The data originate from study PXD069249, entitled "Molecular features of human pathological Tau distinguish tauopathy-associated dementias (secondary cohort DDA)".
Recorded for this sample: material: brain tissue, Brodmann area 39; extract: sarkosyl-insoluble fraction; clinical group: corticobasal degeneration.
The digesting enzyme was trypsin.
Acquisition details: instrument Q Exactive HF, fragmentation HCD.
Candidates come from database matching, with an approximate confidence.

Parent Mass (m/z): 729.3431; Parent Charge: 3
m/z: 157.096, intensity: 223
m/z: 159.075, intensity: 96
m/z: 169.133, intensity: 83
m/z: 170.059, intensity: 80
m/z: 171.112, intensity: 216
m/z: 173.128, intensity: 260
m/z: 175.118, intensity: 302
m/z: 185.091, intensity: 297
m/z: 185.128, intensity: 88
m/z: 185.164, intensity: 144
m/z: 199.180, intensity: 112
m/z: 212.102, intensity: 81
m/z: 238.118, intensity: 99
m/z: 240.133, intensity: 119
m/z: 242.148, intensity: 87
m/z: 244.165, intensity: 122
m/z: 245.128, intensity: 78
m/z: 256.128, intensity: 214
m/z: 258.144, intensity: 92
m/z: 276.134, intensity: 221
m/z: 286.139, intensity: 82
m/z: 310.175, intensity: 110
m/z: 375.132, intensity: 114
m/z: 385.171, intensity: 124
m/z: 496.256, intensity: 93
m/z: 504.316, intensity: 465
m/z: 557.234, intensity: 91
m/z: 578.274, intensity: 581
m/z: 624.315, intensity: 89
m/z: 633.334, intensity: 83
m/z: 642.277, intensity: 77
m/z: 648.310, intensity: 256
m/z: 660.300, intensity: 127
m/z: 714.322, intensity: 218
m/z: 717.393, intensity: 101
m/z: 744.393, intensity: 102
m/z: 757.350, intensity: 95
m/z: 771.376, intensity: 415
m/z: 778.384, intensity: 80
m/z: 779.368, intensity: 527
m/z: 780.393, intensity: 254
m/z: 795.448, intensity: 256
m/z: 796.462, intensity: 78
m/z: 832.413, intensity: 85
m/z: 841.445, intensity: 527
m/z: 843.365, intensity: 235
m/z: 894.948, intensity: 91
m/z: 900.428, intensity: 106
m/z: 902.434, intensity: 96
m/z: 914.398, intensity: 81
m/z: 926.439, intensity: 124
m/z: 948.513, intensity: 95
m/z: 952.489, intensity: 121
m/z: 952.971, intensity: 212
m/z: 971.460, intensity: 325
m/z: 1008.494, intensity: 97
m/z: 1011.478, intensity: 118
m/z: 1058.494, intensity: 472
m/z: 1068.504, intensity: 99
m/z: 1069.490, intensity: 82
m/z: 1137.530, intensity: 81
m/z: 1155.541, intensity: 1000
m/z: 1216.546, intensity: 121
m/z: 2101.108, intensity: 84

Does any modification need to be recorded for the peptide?
Yes. To report: propionamide on C5.

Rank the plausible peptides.
1) GTLQC(+71.04)EASAVPSAEFQWYK (confident, 99%)

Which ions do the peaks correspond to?
m/z 159.075: b2
m/z 238.118: int PSA-H2O
m/z 240.133: int SAV-H2O
m/z 244.165: a3
m/z 256.128: int PSA
m/z 258.144: int SAV
m/z 310.175: y2
m/z 375.132: int C(+71.04)EA
m/z 385.171: int PSAE
m/z 496.256: y3
m/z 557.234: b5-NH3
m/z 578.274: y9++
m/z 624.315: y4
m/z 660.300: int PSAEFQ
m/z 771.376: y5
m/z 843.365: b8-H2O
m/z 900.428: y6
m/z 914.398: b9-H2O
m/z 971.460: y7
m/z 1058.494: y8
m/z 1137.530: y9-H2O
m/z 1155.541: y9

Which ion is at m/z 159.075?
The identity of the m/z 159.075 peak is b2: the first 2 residues (GT), charge 1+.

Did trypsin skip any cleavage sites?
None were missed.

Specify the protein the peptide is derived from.
Neurotrimin (NTM, Q9P121), residues 239 to 257.

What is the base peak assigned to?
The ion y9 gives the peak at m/z 1155.541; it corresponds to the last 9 residues (PSAEFQWYK), charge 1+.